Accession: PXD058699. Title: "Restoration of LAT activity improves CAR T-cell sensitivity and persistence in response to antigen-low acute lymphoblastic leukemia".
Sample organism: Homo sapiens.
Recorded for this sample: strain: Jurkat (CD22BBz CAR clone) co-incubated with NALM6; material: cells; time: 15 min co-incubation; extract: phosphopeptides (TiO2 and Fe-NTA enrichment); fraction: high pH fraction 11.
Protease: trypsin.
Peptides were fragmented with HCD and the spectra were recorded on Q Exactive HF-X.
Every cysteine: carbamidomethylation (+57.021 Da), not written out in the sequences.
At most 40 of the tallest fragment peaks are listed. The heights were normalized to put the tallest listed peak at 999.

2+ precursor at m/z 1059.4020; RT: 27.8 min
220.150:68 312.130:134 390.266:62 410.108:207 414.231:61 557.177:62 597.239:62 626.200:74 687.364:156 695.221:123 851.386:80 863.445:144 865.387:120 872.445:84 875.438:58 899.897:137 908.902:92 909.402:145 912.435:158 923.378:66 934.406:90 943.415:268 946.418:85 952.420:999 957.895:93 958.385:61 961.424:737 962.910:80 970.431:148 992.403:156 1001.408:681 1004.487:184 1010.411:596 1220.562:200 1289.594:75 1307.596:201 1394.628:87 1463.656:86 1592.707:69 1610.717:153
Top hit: R[+6.0201]GGHSSVSTESESSS[+79.9663]FHS[+79.9663]S
Chance of being right: 95%
Could also be: none close
Elemental formula: C71[13C]6H120N26O40P2 | Bond coverage: 11 of 18 | Precursor neutral mass: 2116.789 Da | Stretches of unproven order: R1-G2, G3-H4, S5-V7, S8-T9, S11-E12, S18-S19
Explained peaks:
220.150 68 b2
312.130 134 y3-H3PO4
390.266 62 unknown
410.108 207 y3
414.231 61 b4
557.177 62 y4
597.239 62 unknown
626.200 74 y5-H3PO4
687.364 156 b7
695.221 123 unknown
851.386 80 unknown
863.445 144 unknown
865.387 120 unknown
872.445 84 unknown
875.438 58 b9
899.897 137 unknown
908.902 92 unknown
909.402 145 unknown
912.435 158 unknown
923.378 66 b17++
934.406 90 unknown
943.415 268 unknown
946.418 85 unknown
952.420 999 unknown
957.895 93 b18-H3PO4++
958.385 61 unknown
961.424 737 unknown
962.910 80 unknown
970.431 148 unknown
992.403 156 unknown
1001.408 681 unknown
1004.487 184 b10
1010.411 596 parent-H3PO4++
1220.562 200 b12
1289.594 75 b13-H2O
1307.596 201 b13
1394.628 87 b14
1463.656 86 b15-H3PO4
1592.707 69 unknown
1610.717 153 b16-H3PO4